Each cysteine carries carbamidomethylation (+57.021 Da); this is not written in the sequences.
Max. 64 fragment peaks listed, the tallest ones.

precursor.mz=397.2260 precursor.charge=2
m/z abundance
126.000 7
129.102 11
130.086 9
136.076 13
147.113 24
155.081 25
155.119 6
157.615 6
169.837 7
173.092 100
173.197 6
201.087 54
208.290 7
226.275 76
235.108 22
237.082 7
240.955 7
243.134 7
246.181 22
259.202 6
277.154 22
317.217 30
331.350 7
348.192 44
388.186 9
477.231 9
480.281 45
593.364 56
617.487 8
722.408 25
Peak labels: 147.11 -> y1 | 246.18 -> y2 | 317.22 -> y3 | 480.28 -> y4 | 593.36 -> y5 | 722.41 -> y6 | 201.09 -> b2 | 477.23 -> b4 | 129.10 -> y1-H2O | 130.09 -> y1-NH3 | 173.09 -> a2 | 235.11 -> internal YA | 243.13 -> internal EL | 277.15 -> internal LY | 348.19 -> internal LYA | 136.08 -> immonium Y
Plausible peptides:
1. AELYAVK (confidence 99%)
Modified residues: none | Formula: C37H60N8O11 | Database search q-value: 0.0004 | From protein: Mg-protoporphyrin IX chelatase (CHLRE_05g242000v5, A8I531) | Precursor neutral mass: 792.437 Da | Order not fixed by the main ion series: none

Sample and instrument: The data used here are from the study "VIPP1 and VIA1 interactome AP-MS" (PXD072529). The study covers Synechocystis sp. PCC 6803 and Chlamydomonas reinhardtii. Sample details: extract: co-immunoprecipitation eluate, in-gel trypsin digest. For digestion, trypsin was used. Fragmentation method: HCD.